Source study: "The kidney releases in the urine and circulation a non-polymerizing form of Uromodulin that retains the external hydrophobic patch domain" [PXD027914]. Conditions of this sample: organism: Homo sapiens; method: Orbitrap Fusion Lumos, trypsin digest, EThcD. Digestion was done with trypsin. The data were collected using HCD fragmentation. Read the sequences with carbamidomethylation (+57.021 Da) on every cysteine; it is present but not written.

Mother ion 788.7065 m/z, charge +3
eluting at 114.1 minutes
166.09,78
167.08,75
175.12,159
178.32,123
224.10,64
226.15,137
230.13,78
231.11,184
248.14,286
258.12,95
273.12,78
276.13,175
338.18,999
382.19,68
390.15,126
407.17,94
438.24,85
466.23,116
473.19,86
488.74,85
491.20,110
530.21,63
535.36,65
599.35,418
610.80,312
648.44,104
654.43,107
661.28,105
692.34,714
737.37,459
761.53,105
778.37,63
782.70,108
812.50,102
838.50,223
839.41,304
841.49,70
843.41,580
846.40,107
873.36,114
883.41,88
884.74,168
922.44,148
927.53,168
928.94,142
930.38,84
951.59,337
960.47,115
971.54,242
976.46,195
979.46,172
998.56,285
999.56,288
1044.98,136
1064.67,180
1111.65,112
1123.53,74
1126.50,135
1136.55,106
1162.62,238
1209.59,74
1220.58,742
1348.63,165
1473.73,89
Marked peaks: 175.12 = y1 +R | 338.18 = y2 +Y | 692.34 = y6 | 839.41 = y7 +F | 976.46 = y8 +H | 488.74 = y8^2 | 1123.53 = y9 +F | 1220.58 = y10 +P | 610.80 = y10^2 | 1473.73 = y13 +GPV | 737.37 = y13^2 | 843.41 = y15^2 +PD | 928.94 = y17^2 +GN | 979.46 = y18^2 +T | 1044.98 = y19^2 +M | 276.13 = b2 +QF | 407.17 = b3 +M | 258.12 = b2-18 | 390.15 = b3-17 | 491.20 = b4-17 | 661.28 = b6-18 | 873.36 = b8-18 | 930.38 = b9-18 | 1126.50 = b11-18 | 248.14 = a2 | 782.70 = prec-18^3 | 273.12 = int TGN | 382.19 = int PFH | 466.23 = int PDGPV
Matches: {"QFMTGNPDGPVPFHFPAADYR": "highly likely"}
Formula: C109H150N28O30S
Cleavages seen: 12 of 20
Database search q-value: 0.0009
Neutral mass: 2363.098 Da